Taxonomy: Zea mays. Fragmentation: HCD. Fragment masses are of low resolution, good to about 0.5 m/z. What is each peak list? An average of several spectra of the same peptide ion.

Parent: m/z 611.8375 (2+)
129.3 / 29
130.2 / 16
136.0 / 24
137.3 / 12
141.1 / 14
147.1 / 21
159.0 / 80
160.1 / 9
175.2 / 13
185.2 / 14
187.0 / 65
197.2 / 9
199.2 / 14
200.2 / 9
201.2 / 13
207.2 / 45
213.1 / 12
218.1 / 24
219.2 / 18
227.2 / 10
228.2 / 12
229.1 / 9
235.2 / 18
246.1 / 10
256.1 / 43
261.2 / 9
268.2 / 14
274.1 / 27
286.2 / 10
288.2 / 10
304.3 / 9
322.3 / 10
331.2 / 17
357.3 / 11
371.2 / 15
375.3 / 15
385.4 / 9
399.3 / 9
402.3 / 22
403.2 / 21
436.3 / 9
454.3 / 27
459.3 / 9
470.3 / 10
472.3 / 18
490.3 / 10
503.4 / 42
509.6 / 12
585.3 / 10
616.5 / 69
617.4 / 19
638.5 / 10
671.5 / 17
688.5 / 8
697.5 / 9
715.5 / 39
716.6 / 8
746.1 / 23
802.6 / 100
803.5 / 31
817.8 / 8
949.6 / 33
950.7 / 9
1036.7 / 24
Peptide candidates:
#1 DASFSVLTAIAK 99%
Mods: none | Formula: C55H91N13O18 | Monoisotopic mass: 1221.6605 Da | Bond coverage: 10 of 11 | Residues whose order the peaks leave open: D1-A2
Marked peaks: y1 +K = 147.1 | y2 +A = 218.1 | y3 +I = 331.2 | y4 +A = 402.3 | y5 +T = 503.4 | y6 +L = 616.5 | y7 +V = 715.5 | y8 +S = 802.6 | y9 +F = 949.6 | y10 +S = 1036.7 | b2 +DA = 187.0 | b3 +S = 274.1 | y2-NH3 = 201.2 | y7-H2O = 697.5 | b3-H2O = 256.1 | b5-H2O = 490.3 | a2 = 159.0 | a3 = 246.1 | y6 iso1 = 617.4 | y7 iso1 = 716.6 | y8 iso1 = 803.5 | y9 iso1 = 950.7